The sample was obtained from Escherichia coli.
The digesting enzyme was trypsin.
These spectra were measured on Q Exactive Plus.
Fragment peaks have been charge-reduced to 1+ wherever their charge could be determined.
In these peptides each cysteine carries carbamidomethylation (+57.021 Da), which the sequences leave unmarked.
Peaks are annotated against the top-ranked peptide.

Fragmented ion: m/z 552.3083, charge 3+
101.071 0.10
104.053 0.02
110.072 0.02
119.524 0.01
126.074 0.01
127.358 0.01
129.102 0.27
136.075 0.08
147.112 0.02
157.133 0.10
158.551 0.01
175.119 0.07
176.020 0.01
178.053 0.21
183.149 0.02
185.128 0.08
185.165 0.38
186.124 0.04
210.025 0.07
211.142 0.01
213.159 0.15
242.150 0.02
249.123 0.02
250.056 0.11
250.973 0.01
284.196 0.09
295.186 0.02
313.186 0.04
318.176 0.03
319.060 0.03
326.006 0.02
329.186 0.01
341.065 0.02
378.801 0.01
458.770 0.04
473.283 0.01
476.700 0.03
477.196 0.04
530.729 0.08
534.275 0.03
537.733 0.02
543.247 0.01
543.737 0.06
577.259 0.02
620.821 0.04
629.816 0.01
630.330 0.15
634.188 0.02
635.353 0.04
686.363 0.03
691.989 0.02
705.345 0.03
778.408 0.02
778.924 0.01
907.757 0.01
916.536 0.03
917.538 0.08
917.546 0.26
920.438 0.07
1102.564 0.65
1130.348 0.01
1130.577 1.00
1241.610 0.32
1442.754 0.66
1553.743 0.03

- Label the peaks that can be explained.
  - imm(Q), 101.071
- int. IA-CO, 157.133
- y1, 175.119
- int. PI-CO, 183.149
- int. IA, 185.128
- a2, 185.165
- int. PI, 211.142
- b2, 213.159
- int. LQ, 242.150
- b3, 284.196
- int. ALQ, 313.186
- y5, 577.259
- y11-H2O++, 620.821
- y11++, 629.816
- y12++, 686.363
- y6, 705.345
- y8, 920.438
- y10, 1130.577
- y11-NH3, 1241.610
- y13, 1442.754

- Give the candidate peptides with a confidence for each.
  {"VIALQPISQKDDATR": "near certain, 99%"}